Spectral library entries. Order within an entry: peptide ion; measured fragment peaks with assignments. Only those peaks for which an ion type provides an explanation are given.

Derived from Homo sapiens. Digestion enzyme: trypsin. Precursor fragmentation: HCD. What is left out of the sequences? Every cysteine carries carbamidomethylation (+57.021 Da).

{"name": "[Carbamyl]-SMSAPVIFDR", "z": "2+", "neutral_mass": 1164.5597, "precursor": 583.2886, "x": [120.0812, 131.0455, 158.0921, 169.1340, 175.1195, 191.0852, 197.1290, 201.0699, 219.0803, 234.0910, 244.0756, 262.0862, 273.1176, 290.1466, 310.2133, 321.1230, 331.1078, 349.1187, 402.1449, 420.1887, 437.2158, 550.3010, 649.3690, 729.3971, 746.4212, 817.4579, 904.4908, 1035.5278], "height": [5, 4, 1, 8, 19, 8, 10, 5, 6, 1, 19, 5, 2, 3, 4, 2, 50, 6, 13, 2, 7, 12, 5, 3, 100, 14, 27, 2], "ann": ["immonium F", "b1", "y1-NH3", "PV-CO internal", "y1", "MS-CO internal", "PV internal", "MS-H2O internal", "MS internal", "a2", "b2-H2O", "b2", "y2-NH3", "y2", "PVI internal", "a3", "b3-H2O", "b3", "b4-H2O", "y3-NH3", "y3", "y4", "y5", "y6-NH3", "y6", "y7", "y8", "y9"]}
Probability correct: 99%

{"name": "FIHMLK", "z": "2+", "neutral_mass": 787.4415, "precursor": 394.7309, "x": [110.0733, 120.0827, 129.1042, 130.0883, 147.1149, 217.1404, 233.1678, 241.1157, 245.1337, 251.1534, 260.2007, 261.1631, 264.6548, 269.1105, 321.1976, 380.2151, 382.1962, 391.2450, 398.2225, 528.2998, 641.3827], "height": [25, 100, 39, 29, 39, 2, 55, 3, 2, 11, 19, 3, 7, 41, 2, 2, 25, 16, 21, 76, 24], "ann": ["immonium H", "immonium F", "y1-H2O", "y1-NH3", "y1", "ML-CO internal", "a2", "HM-CO internal", "ML internal", "IH internal", "y2", "b2", "y4++", "HM internal", "y5++", "b3-H2O", "IHM internal", "y3", "b3", "y4", "y5"]}
Probability correct: 95%

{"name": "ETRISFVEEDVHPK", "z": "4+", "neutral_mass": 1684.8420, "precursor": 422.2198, "x": [102.0557, 110.0720, 120.0814, 129.1028, 130.0868, 147.1133, 201.1241, 213.0878, 226.1556, 229.1191, 231.0984, 235.1190, 237.1355, 240.6505, 244.1664, 285.1571, 298.1660, 352.1614, 353.6795, 363.2168, 369.1892, 381.2258, 418.2021, 476.7434, 480.2950, 481.2068, 482.2730, 569.3058, 587.3181, 595.3207, 716.3724, 724.3636, 734.3826, 835.3969, 853.4076], "height": [17, 33, 100, 20, 12, 22, 21, 6, 9, 12, 5, 5, 6, 6, 48, 8, 3, 11, 8, 4, 27, 14, 27, 3, 9, 7, 18, 38, 6, 15, 29, 21, 8, 5, 17], "ann": ["a1", "immonium H", "immonium F", "y1-H2O", "y1-NH3", "y1", "IS internal", "b2-H2O", "y2-H2O", "VE internal", "b2", "HP internal", "VH internal", "y4++", "y2", "b5-H2O++", "y5++", "DVH internal", "y6-H2O++", "y3-H2O", "b3-H2O", "y3", "y7-H2O++", "y8++", "y4", "EDVH internal", "b4-H2O", "b5-H2O", "b5", "y5", "b6-H2O", "y6", "b6", "y7-H2O", "y7"]}
Probability correct: 99%

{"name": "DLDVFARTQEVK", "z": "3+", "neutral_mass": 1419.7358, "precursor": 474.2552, "x": [101.0716, 102.0556, 120.0813, 129.1028, 130.0867, 147.1132, 187.1082, 201.1239, 215.1033, 228.1718, 229.1188, 246.1819, 344.1457, 416.2391, 489.7735, 539.3079, 587.8167, 588.3159, 596.8211, 831.4714, 961.5204, 978.5397, 1018.5410, 1046.5314], "height": [3, 3, 16, 17, 13, 25, 17, 100, 6, 2, 15, 17, 7, 4, 16, 16, 2, 2, 47, 4, 2, 6, 2, 6], "ann": ["immonium Q", "immonium E", "immonium F", "y1-H2O", "y1-NH3", "y1", "DV-CO internal", "a2", "DV internal", "y2-H2O", "b2", "y2", "b3", "y7++", "y8++", "y9++", "y10-H2O++", "y10-H2O++ isotope", "y10++", "y7", "y8-NH3", "y8", "a9", "b9"]}
Probability correct: 99%

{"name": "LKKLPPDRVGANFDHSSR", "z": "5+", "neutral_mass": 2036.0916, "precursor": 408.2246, "x": [110.0717, 120.0810, 175.1186, 224.1757, 242.1856, 243.6240, 262.1498, 349.1825, 370.2807, 415.8736, 467.3339, 486.2440, 486.5682, 518.9191, 601.2646, 729.3474], "height": [45, 56, 16, 20, 17, 45, 10, 69, 11, 50, 15, 92, 100, 54, 19, 58], "ann": ["immonium H", "immonium F", "y1", "b2-H2O", "b2", "y4++", "y2", "y3", "b3", "y11+++", "KKLP internal", "y4", "y13+++", "y14+++", "y5", "y13++"]}
Probability correct: 98%